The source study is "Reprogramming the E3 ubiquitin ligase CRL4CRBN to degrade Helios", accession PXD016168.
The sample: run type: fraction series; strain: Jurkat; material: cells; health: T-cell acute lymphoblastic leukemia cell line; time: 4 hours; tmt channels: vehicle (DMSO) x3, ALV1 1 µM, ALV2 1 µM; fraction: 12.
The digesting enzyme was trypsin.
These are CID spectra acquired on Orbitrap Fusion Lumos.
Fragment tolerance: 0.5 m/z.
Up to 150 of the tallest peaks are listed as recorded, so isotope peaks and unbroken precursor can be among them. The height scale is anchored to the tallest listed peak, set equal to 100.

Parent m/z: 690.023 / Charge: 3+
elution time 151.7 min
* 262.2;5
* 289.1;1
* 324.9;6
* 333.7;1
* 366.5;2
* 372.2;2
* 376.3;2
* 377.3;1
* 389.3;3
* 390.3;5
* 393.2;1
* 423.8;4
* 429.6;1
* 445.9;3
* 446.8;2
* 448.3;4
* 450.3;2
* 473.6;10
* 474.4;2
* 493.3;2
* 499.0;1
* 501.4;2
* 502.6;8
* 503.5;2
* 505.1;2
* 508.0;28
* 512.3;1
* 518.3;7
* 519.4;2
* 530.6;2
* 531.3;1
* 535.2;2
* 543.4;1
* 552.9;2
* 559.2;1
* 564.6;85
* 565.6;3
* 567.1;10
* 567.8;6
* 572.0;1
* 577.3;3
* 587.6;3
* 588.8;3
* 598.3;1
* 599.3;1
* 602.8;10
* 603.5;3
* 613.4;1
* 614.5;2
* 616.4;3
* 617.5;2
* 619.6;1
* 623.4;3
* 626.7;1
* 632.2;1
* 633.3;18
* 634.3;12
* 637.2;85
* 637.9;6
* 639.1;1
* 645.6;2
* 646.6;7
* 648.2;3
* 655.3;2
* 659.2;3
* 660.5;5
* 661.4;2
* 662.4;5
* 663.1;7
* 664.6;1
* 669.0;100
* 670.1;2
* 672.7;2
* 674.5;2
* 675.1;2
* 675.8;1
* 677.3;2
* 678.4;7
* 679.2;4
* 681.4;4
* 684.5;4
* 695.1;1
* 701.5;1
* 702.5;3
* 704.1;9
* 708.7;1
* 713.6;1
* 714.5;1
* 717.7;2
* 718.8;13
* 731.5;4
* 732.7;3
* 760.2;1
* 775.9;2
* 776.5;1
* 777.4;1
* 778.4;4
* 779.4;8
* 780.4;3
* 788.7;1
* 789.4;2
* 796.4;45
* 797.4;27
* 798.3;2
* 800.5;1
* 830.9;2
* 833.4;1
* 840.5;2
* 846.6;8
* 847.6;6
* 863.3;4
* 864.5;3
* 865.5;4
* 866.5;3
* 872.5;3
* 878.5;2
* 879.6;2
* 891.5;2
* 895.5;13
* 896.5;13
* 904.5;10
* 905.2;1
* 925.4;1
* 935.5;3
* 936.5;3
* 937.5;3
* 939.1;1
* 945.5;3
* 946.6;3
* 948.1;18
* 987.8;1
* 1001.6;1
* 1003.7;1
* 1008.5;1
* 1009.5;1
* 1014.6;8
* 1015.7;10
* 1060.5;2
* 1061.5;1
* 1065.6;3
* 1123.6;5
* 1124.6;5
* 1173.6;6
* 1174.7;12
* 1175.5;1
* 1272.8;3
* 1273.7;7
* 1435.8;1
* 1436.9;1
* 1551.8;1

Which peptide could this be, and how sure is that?
[TMT6plex]-YGPIADVS[Formyl]IVYDQQSR - 90%

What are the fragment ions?
ion	m/z
y2	262.2
y3	390.3
y7^2+	448.3
b7^2+	473.6
y4	518.3
y10-H2O^2+	602.8
y5	633.3
b10^2+	637.2
y11^2+	669.0
b11^2+	718.8
b5	731.5
y6-H2O	778.4
y6-NH3	779.4
y6-NH3 13C	780.4
y6	796.4
y6 13C	797.4
b6	846.6
b6 13C	847.6
y7	895.5
b8	1060.5
b8 13C	1061.5
y9	1123.6
b9	1173.6
b10	1272.8

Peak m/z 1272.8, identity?
Peak m/z 1272.8 -> b10: the first 10 residues (YGPIADVSIV), charge 1+.

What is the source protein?
Transformer-2 protein homolog beta (TRA2B, P62995), residues 141 to 156.

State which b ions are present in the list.
b5, b6, b7, b8, b9, b10 and b11.